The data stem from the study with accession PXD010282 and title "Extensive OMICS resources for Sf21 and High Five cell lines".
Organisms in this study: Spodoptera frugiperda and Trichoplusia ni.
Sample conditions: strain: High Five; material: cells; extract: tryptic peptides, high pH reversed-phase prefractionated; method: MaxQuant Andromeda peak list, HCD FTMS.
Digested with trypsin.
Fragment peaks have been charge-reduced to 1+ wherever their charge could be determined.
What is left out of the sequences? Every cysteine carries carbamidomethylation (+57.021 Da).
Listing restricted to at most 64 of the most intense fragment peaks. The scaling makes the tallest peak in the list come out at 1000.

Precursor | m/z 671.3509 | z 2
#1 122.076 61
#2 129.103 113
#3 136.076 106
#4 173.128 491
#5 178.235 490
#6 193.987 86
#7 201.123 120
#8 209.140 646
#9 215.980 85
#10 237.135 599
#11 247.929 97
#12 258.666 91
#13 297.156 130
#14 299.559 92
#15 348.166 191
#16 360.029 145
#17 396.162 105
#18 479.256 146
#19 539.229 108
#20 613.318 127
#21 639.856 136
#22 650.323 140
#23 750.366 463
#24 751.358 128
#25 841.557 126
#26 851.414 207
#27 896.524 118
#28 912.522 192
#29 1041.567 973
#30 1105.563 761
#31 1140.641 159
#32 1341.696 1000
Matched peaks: 750.37 y7; 1105.56 y10 +ELL; 237.14 b2 +HV; 479.26 b4 +EL; 912.52 y9-64; 1041.57 y10-64; 1140.64 y11-64; 348.17 b3-18; 209.14 a2; 1341.70 precursor
ID: HVELLAGQM[Oxidation]TAR
Match probability: 0.90
PTMs: oxidation on M9
Molecular formula: C56H96N18O18S
Monoisotopic mass: 1340.6871 Da
Cleavages seen: 3 of 11
Precursor neutral mass: 1340.687 Da
Residues whose order the peaks leave open: H1-V2, E3-L4, A6-R12